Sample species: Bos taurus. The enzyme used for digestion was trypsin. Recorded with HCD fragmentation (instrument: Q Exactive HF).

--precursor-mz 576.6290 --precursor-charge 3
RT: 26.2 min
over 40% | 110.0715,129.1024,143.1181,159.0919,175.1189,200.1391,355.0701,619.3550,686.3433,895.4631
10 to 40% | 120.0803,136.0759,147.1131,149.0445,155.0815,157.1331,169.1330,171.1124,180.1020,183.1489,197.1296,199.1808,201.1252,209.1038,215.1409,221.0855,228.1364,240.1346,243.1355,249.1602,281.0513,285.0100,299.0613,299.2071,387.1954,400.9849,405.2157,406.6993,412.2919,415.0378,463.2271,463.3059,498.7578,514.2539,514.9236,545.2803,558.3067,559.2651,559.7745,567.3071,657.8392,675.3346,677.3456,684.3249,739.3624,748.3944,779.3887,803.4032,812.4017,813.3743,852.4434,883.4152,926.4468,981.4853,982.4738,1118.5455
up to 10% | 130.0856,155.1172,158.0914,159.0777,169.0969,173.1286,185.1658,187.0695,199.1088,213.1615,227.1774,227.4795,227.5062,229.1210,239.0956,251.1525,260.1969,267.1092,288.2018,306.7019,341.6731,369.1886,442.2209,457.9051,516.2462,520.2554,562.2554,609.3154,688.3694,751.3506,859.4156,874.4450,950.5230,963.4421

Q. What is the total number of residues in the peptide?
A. Residues: 15.

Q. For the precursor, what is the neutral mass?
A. Neutral mass = 3 × (m/z − 1.00728) = 1726.865 Da.

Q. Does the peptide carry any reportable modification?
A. No, nothing to report.

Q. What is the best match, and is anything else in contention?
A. GLWGPVHELGHNQQR (0.99)

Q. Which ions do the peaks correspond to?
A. 110.0715 -> imm. H; 143.1181 -> a2; 158.0914 -> y1-NH3; 159.0919 -> imm. W; 171.1124 -> b2; 175.1189 -> y1; 341.6731 -> y5²⁺; 463.2271 -> int. PVHE; 545.2803 -> y4; 559.7745 -> y9²⁺; 609.3154 -> y10²⁺; 657.8392 -> y11²⁺; 677.3456 -> y12-H2O²⁺; 686.3433 -> y12²⁺; 739.3624 -> y6; 779.3887 -> y13²⁺; 852.4434 -> y7; 981.4853 -> y8; 1118.5455 -> y9